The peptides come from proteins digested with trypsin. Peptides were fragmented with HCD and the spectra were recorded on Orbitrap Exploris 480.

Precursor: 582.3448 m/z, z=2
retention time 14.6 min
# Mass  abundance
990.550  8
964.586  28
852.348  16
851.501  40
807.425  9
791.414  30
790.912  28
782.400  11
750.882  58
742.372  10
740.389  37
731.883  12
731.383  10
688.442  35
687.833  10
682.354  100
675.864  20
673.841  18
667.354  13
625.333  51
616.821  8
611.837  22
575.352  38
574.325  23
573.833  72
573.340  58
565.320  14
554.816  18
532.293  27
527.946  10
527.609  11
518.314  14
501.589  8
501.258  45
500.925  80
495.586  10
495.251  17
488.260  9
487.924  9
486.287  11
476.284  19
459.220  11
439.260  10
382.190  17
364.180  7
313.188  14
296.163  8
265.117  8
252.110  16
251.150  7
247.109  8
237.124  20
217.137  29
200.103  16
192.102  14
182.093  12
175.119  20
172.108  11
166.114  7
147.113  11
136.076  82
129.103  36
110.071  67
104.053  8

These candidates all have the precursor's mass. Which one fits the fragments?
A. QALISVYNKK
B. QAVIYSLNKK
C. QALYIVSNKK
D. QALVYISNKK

QALYIVSNKK, labeled C.

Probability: 99%
Peak assignments: 129.103 -> y1-H2O; 136.076 -> imm(Y); 147.113 -> y1; 172.108 -> a2; 182.093 -> b2-H2O; 200.103 -> b2; 296.163 -> b3-NH3; 313.188 -> b3; 476.284 -> y4; 518.314 -> y9^2+; 573.340 -> precursor-H2O^2+; 573.833 -> precursor-NH3^2+; 575.352 -> y5; 688.442 -> y6; 851.501 -> y7; 964.586 -> y8